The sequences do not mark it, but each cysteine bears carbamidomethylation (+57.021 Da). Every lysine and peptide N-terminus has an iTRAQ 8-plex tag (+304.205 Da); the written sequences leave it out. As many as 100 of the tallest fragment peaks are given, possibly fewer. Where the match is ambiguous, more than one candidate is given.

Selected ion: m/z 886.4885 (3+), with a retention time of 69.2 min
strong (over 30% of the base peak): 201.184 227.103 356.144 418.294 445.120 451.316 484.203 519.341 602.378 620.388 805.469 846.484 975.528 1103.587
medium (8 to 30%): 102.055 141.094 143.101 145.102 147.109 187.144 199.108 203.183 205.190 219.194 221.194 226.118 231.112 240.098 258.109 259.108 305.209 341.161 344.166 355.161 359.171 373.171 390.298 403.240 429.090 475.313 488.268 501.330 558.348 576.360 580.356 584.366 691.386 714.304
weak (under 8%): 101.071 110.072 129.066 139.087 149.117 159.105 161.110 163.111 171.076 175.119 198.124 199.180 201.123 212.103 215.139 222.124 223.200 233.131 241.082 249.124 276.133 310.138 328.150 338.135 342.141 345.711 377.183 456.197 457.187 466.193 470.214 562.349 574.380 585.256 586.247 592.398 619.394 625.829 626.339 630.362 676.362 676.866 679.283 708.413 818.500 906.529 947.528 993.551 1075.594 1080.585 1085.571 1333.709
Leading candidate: ITTPEEQFTLISSTPQEK [99%]
Calculated monoisotopic mass: 2656.4421 Da
Error: +0.6 ppm
Explained intensity: 66%
Bond coverage: 13 of 17
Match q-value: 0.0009
Stretches of unproven order: P4-E5, F8-I11
Matched peaks:
451.316,y1 +K
580.356,y2 +E
708.413,y3 +Q
805.469,y4 +P
403.240,y4^2
906.529,y5 +T
993.551,y6 +S
1080.585,y7 +S
418.294,b1 +I
519.341,b2 +T
620.388,b3 +T
846.484,b5 +PE
975.528,b6 +E
1103.587,b7 +Q
562.349,y2-H2O
691.386,y3-NH3
345.711,y3-H2O^2
488.268,y6-H2O^2
501.330,b2-H2O
602.378,b3-H2O
1085.571,b7-H2O
1333.709,b9-H2O
390.298,a1
592.398,a3
818.500,a5
947.528,a6
1075.594,a7
187.144,internal TL-CO
198.124,internal PQ-CO
199.108,internal TP
201.123,internal IS
215.139,internal TL
226.118,internal PQ
227.103,internal PE
231.112,internal FT-H2O
240.098,internal EQ-H2O
249.124,internal FT
258.109,internal EQ
276.133,internal QF
310.138,internal TPE-H2O
328.150,internal TPE
338.135,internal PEE-H2O
355.161,internal PQE
356.144,internal PEE
359.171,internal QFT-H2O
373.171,internal SSTP
377.183,internal QFT
457.187,internal TPEE
484.203,internal PEEQ
101.071,imm(Q)
102.055,imm(E)
305.209,tag ion

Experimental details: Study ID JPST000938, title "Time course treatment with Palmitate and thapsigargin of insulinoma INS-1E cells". Sample species: Rattus rattus. Experimental condition: material: INS-1E insulinoma cells; strain: INS-1E. Protease for the digest: trypsin. Instrument used: LTQ Orbitrap Velos. Fragmentation used: HCD.